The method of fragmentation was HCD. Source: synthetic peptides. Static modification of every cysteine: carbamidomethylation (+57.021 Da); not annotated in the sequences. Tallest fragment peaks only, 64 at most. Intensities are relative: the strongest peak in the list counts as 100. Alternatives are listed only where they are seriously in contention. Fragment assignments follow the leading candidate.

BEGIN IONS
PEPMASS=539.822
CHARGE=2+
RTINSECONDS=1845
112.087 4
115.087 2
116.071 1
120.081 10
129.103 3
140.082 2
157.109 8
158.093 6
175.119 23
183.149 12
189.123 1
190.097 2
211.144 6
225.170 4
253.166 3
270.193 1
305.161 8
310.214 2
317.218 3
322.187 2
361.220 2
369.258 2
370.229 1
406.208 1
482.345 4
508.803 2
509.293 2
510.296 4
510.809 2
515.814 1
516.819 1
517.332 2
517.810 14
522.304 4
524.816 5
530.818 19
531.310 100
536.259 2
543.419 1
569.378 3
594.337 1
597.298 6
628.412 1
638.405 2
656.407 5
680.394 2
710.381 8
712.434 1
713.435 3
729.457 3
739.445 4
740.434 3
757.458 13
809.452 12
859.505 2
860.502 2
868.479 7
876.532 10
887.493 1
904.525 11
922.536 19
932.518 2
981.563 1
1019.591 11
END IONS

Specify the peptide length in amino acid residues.
9 residues.

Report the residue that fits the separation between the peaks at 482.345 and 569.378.
The step is 87.033; serine (S) has residue mass 87.032 and matches it.

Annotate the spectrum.
112.087 (R-NH3 immonium); 120.081 (F immonium); 157.109 (y1-H2O); 158.093 (y1-NH3); 175.119 (y1); 253.166 (b2-NH3); 270.193 (b2); 305.161 (y2-NH3); 322.187 (y2); 369.258 (b3); 370.229 (b7-H2O^2); 406.208 (y3-NH3); 482.345 (b4); 530.818 (precursor-H2O^2); 531.310 (precursor-NH3^2); 569.378 (b5); 597.298 (y5); 628.412 (a6); 638.405 (b6-H2O); 656.407 (b6); 710.381 (y6); 729.457 (a7); 739.445 (b7-H2O); 740.434 (b7-NH3); 757.458 (b7); 809.452 (y7); 876.532 (a8); 887.493 (b8-NH3); 904.525 (b8); 922.536 (y8)

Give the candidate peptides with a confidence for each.
RLVLSSTFR
Match confidence: 99%
Alternative assignments: -

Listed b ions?
b2, b3, b4, b5, b6, b7 and b8.

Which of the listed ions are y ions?
y1, y2, y5, y6, y7 and y8.